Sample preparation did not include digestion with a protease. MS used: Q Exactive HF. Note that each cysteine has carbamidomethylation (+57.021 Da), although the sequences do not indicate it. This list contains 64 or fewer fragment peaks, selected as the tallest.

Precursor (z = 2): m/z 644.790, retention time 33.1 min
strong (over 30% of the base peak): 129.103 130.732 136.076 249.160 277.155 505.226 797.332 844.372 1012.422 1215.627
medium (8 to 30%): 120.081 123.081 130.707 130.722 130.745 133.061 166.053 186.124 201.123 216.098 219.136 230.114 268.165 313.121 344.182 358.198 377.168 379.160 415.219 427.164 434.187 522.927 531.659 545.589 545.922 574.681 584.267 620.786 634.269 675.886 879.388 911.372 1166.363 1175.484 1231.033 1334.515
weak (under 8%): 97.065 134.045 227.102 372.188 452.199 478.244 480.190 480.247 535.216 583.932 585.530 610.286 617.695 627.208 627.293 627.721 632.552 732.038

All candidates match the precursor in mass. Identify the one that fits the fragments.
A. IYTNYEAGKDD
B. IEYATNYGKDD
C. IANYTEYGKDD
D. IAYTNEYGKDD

A, IYTNYEAGKDD. b and y ions matched: 10 for A, 4 for B, 4 for C and 4 for D.

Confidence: very high
Fragment assignments: y1 at 134.045 | imm(Y) at 136.076 | GK internal at 186.124 | TN internal at 216.098 | a2 at 249.160 | b2 at 277.155 | AGKD internal at 372.188 | y3 at 377.168 | YTN internal at 379.160 | y4 at 434.187 | y5 at 505.226 | y6 at 634.269 | y7 at 797.332 | y8 at 911.372 | y9 at 1012.422 | y10 at 1175.484